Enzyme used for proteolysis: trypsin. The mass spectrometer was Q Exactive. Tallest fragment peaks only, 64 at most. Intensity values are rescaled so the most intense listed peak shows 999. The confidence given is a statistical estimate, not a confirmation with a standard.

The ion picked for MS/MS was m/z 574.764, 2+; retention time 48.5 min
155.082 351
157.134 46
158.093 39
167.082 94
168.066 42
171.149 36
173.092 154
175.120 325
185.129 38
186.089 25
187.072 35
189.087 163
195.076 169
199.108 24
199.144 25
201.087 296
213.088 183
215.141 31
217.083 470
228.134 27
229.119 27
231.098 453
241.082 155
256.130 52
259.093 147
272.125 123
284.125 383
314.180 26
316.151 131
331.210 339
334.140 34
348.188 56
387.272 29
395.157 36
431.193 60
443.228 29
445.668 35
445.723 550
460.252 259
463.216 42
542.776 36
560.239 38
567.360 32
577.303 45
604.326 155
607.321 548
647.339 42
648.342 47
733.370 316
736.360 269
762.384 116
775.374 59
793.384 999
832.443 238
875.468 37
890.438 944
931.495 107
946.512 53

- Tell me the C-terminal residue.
  Arginine, written R.

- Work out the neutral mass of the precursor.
  It is 1147.513 Da, since (m/z − 1.00728) × 2 gives that value.

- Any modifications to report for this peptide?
  No, there is none to report.

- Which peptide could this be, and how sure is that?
  1. EEPGEFEGVR [99%]

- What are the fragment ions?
  793.384: y7
890.438: y8
445.723: y8^2
607.321: y5
231.098: a2
284.125: internal EPG
155.082: internal PG
331.210: y3
175.120: y1
736.360: y6
460.252: y4
241.082: b2-H2O
259.093: b2
431.193: internal PGEF
775.374: y7-H2O
158.093: y1-NH3
560.239: internal PGEFE
395.157: b4-H2O
187.072: internal GE
334.140: internal GEF
443.228: y4-NH3
314.180: y3-NH3

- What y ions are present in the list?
  y1, y3, y4, y5, y6, y7 and y8.

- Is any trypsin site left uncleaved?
  Zero missed sites.